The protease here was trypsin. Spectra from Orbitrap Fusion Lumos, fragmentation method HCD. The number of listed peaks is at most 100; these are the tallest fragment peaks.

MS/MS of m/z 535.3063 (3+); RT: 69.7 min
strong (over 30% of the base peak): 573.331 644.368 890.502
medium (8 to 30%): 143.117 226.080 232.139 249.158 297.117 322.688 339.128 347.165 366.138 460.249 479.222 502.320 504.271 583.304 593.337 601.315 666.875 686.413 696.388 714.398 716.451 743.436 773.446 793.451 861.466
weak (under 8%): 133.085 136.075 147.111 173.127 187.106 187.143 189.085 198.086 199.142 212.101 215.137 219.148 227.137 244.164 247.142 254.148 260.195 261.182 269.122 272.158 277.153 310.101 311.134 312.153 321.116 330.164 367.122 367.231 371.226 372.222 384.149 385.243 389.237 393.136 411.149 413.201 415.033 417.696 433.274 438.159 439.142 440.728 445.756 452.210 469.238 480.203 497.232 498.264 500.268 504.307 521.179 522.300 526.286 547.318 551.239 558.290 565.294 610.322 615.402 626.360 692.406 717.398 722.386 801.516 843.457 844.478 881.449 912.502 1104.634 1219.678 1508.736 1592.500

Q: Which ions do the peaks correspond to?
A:
- a1, 143.117
- y1, 147.111
- internal TL-CO, 187.143
- internal PN, 212.101
- internal TL, 215.137
- internal FV-CO, 219.148
- a2, 244.164
- internal FV, 247.142
- b2-H2O, 254.148
- b2, 272.158
- internal TLD-H2O, 312.153
- y6(2+), 322.688
- internal TLD, 330.164
- b3-H2O, 367.231
- y7(2+), 372.222
- b3, 385.243
- y4, 433.274
- y8(2+), 445.756
- internal PNTGK, 498.264
- b4, 500.268
- y5, 547.318
- b5-H2O, 583.304
- b5, 601.315
- y6-H2O, 626.360
- y6, 644.368
- y12(2+), 666.875
- b6-H2O, 696.388
- b6, 714.398
- y13(2+), 717.398
- y7, 743.436
- b7-H2O, 843.457
- b7, 861.466
- y8, 890.502
- y10, 1104.634

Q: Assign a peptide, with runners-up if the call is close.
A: {"(cam)-LTLDTIFVPNTGKK": "probable"}

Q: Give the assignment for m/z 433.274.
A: The m/z 433.274 peak is y4, meaning the last 4 residues (TGKK), charge 1+.

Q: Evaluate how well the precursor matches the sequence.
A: Using the theoretical m/z of 535.3066, one obtains an error of -0.6 ppm.

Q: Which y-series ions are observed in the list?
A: y1, y4, y5, y6, y7, y8, y10, y12 and y13.

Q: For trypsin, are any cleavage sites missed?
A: 1, after K13.